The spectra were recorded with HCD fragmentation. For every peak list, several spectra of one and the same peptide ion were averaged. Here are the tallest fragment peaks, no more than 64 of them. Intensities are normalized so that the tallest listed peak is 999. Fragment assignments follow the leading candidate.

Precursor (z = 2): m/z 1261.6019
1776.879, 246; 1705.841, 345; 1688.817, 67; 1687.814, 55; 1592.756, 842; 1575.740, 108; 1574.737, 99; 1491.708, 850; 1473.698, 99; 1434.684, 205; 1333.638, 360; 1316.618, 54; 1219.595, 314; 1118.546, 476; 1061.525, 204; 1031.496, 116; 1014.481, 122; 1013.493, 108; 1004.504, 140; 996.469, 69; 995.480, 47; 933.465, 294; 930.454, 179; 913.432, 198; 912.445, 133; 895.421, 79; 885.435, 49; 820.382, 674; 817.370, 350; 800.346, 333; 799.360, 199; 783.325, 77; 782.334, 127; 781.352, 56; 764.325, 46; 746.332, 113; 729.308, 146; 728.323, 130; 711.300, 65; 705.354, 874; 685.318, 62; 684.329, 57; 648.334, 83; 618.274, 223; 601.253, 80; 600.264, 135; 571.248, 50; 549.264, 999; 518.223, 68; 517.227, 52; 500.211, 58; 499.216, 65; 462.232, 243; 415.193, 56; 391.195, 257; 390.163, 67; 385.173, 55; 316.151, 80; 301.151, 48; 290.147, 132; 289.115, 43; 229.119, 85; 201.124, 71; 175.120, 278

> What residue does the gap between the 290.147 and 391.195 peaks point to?
The residue mass of threonine (T) is 101.048, which matches the gap of 101.048.

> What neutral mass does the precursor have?
2521.189 Da, found by subtracting 1.00728 from the m/z and multiplying the difference by 2.

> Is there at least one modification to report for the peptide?
No modification to report.

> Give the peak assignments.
{"y1": 175.120, "y2": 290.147, "y3": 391.195, "y4": 462.232, "y5": 549.264, "y6": 648.334, "y7": 705.354, "y8": 820.382, "y9": 933.465, "y10": 1004.504, "y11": 1061.525, "y12": 1118.546, "y13": 1219.595, "y14": 1333.638, "y15": 1434.684, "y16": 1491.708, "y17": 1592.756, "y18": 1705.841, "y19": 1776.879, "b2": 229.119, "b3": 316.151, "b5": 517.227, "b6": 618.274, "b7": 746.332, "b8": 817.370, "b9": 930.454, "b10": 1031.496, "y14-NH3": 1316.618, "y16-H2O": 1473.698, "y17-H2O": 1574.737, "y17-NH3": 1575.740, "y18-NH3": 1688.817, "b4-H2O": 385.173, "b5-H2O": 499.216, "b6-H2O": 600.264, "b6-NH3": 601.253, "b7-H2O": 728.323, "b7-NH3": 729.308, "b8-H2O": 799.360, "b8-NH3": 800.346, "b9-H2O": 912.445, "b9-NH3": 913.432, "b10-H2O": 1013.493, "b10-NH3": 1014.481, "a2": 201.124, "int. SSN": 289.115, "int. TQA": 301.151, "int. SSNT": 390.163, "int. NTQA": 415.193}

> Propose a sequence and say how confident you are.
DLSSNTQALTGTNTGGAIDGVSATDR
Estimated probability: 99%
Not ruled out: none

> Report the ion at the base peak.
m/z 549.264: y5, the last 5 residues (SATDR), charge 1+.

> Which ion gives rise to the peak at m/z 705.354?
The signal at m/z 705.354 is annotated y7: the last 7 residues (GVSATDR), charge 1+.

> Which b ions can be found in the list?
b2, b3, b5, b6, b7, b8, b9 and b10.